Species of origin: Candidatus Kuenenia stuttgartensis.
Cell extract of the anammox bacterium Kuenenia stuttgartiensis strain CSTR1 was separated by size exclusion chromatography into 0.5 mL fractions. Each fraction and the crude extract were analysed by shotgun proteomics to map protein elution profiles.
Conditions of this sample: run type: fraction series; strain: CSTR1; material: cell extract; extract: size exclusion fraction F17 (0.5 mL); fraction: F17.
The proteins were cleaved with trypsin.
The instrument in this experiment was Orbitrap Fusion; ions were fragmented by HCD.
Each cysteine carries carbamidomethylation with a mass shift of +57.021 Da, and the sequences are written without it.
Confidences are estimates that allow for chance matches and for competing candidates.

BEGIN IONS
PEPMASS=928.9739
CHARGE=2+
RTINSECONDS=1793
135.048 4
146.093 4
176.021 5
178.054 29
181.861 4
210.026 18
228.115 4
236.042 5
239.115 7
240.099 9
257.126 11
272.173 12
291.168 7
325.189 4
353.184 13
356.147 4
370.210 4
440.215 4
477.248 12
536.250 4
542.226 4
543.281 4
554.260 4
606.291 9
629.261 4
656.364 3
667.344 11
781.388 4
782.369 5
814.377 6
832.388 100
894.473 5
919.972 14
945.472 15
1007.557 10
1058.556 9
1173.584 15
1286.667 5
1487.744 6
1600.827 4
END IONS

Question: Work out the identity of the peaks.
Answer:
- b2-H2O, 239.115
- b2-NH3, 240.099
- b2, 257.126
- y3, 291.168
- b3-NH3, 353.184
- int(PEE), 356.147
- b3, 370.210
- b4-NH3, 440.215
- y4, 477.248
- int(PEEW), 542.226
- b5-NH3, 554.260
- y5, 606.291
- int(PEEWS), 629.261
- b6-NH3, 667.344
- b7-H2O, 781.388
- b7-NH3, 782.369
- y7-H2O, 814.377
- y7, 832.388
- b8-H2O, 894.473
- parent-H2O 2+, 919.972
- y8, 945.472
- b9-H2O, 1007.557
- y9, 1058.556
- y10, 1173.584
- y11, 1286.667
- y13, 1487.744
- y14, 1600.827

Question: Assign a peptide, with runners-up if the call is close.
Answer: {"QQLSNLDLIPEEWSGK": "99%"}

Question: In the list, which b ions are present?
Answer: b2 and b3.

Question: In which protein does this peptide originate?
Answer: Translation initiation factor IF-2 (infB, Q1Q1G5, Kuenenia stuttgartiensis), residues 363 to 378.

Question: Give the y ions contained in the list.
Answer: y3, y4, y5, y7, y8, y9, y10, y11, y13 and y14.